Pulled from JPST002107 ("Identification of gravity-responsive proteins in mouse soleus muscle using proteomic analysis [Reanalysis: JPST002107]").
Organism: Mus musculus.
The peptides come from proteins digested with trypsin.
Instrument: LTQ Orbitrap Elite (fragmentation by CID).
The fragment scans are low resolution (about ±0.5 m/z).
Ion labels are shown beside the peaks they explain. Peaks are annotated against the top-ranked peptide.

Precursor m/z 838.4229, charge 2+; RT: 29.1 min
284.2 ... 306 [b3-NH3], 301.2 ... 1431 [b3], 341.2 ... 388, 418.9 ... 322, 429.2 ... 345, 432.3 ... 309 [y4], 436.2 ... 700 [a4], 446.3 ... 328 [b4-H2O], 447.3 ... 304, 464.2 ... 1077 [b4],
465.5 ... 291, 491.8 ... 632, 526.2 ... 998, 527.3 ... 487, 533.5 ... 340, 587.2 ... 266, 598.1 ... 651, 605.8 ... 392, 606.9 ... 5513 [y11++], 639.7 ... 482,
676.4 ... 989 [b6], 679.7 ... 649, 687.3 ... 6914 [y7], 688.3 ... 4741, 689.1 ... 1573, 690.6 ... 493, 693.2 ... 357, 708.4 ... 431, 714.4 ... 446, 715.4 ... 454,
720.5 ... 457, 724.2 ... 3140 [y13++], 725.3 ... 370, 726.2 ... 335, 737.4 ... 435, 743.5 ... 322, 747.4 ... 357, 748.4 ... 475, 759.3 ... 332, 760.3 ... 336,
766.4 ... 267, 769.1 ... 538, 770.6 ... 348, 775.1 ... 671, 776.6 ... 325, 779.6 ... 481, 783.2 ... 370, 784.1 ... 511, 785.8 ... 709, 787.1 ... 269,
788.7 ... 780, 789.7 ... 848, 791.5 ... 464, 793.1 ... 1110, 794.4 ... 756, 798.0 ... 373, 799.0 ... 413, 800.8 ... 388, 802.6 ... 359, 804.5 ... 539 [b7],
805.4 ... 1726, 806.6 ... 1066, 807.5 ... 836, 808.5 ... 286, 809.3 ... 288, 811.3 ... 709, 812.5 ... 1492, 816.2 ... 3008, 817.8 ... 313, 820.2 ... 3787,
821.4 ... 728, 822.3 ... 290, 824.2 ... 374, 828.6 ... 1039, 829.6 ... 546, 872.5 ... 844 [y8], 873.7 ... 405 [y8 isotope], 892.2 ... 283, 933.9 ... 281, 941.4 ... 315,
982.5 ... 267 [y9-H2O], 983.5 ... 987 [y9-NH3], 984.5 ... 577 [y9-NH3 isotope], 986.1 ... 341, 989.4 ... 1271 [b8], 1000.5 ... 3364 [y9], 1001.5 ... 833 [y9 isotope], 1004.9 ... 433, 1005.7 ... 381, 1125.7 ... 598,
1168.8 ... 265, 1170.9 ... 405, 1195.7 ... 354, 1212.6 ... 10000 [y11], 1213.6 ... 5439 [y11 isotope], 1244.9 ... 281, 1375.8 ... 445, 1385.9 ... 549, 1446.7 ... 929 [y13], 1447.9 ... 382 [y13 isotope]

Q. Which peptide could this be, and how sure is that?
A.
1) TQAYPDQK[+57.0215]PGTSGLR	very likely

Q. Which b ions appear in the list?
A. b3, b4, b6, b7 and b8.

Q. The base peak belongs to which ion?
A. m/z 1212.6 represents y11, namely the last 11 residues (PDQKPGTSGLR), charge 1+.